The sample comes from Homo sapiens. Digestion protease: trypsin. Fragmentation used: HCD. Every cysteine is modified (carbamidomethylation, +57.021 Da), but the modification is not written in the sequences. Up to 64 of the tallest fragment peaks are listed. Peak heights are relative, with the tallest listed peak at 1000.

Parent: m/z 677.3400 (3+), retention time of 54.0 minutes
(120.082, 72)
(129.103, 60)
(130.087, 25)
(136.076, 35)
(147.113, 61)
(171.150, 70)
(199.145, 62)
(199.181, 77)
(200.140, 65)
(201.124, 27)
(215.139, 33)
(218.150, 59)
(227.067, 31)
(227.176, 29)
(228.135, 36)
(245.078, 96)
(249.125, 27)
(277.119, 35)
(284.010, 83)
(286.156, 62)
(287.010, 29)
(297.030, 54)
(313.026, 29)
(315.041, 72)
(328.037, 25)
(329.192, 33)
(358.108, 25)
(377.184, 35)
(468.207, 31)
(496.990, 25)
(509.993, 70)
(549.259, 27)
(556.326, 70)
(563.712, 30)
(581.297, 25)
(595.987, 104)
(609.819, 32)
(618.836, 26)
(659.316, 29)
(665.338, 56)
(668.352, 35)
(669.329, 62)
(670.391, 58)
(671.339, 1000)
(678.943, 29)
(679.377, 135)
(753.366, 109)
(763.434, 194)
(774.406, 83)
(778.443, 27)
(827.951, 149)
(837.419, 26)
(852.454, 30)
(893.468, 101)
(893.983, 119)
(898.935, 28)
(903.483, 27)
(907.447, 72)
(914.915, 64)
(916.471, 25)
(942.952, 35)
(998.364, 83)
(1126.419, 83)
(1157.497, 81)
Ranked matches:
#1 EDMESVLDKMRDHLIAK, 0.90
Calculated monoisotopic mass: 2028.9972 Da
Cleavages seen: 7 of 16
Taxon: Homo sapiens
Neutral mass: 2028.998 Da
Order not fixed by the main ion series: E1-D2, S5-V6, L7-D8, K9-I15
Peaks accounted for:
- 671.339: precursor-18^3+
- 763.434: y13^2+
- 827.951: y14^2+
- 679.377: y6-17
- 595.987: y15^3+
- 893.468: y15^2+
- 245.078: b2
- 199.181: int(LI-28)
- 556.326: y9^2+
- 200.140: y2-18
- 147.113: y1
- 129.103: y1-18
- 218.150: y2
- 670.391: y11^2+
- 227.067: b2-18
- 227.176: int(LI)
- 201.124: y2-17
- 130.087: y1-17
- 358.108: b3-18